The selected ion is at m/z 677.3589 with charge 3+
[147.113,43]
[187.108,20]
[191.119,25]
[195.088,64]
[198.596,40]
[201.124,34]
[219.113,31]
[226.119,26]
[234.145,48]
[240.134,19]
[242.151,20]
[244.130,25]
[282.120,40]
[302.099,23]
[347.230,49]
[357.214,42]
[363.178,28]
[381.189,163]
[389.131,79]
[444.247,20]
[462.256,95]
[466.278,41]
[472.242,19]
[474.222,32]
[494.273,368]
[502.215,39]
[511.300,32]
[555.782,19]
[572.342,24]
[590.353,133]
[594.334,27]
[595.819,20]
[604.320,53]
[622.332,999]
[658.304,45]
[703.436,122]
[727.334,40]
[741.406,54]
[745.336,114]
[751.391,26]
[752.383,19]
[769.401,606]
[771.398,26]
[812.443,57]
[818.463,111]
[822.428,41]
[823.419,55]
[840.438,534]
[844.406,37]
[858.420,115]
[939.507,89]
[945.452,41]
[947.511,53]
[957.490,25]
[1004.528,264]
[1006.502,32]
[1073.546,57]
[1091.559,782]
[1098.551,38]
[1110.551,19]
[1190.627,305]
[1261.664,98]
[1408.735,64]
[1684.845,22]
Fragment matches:
* 147.11 = y1
* 187.11 = int. SV
* 191.12 = int. FA-28
* 195.09 = b2
* 201.12 = int. LS
* 219.11 = int. FA
* 234.15 = y2
* 242.15 = int. IQ
* 244.13 = int. KD
* 282.12 = b3
* 302.10 = int. GED
* 347.23 = y3
* 357.21 = int. DIK
* 363.18 = b4-18
* 381.19 = b4
* 389.13 = int. SGED
* 444.25 = y4-18
* 462.26 = y4
* 466.28 = a5
* 472.24 = int. DIKD
* 494.27 = b5
* 572.34 = y5-18
* 590.35 = y5
* 594.33 = a6
* 595.82 = y11^2
* 604.32 = b6-18
* 622.33 = b6
* 703.44 = y6
* 741.41 = a7
* 751.39 = b7-18
* 769.40 = b7
* 812.44 = a8
* 818.46 = y7
* 822.43 = b8-18
* 840.44 = b8
* 939.51 = b9
* 947.51 = y8
* 1004.53 = y9
* 1073.55 = y10-18
* 1091.56 = y10
* 1190.63 = y11
* 1261.66 = y12
* 1408.74 = y13
Likeliest peptide: HGSVIQFAVSGEDIKDLSK (prob. 99%)
Mass error: +3.4 ppm
Protein match: Uncharacterized protein (FUT82_10540, A0A0B7GX27)
Location: 294-312

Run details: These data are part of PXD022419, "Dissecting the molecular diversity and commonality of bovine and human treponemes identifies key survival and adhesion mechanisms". Recorded for this sample: organism: Treponema phagedenis; material: cell pellet. The enzyme used for digestion was trypsin. Instrument for these spectra: Q Exactive.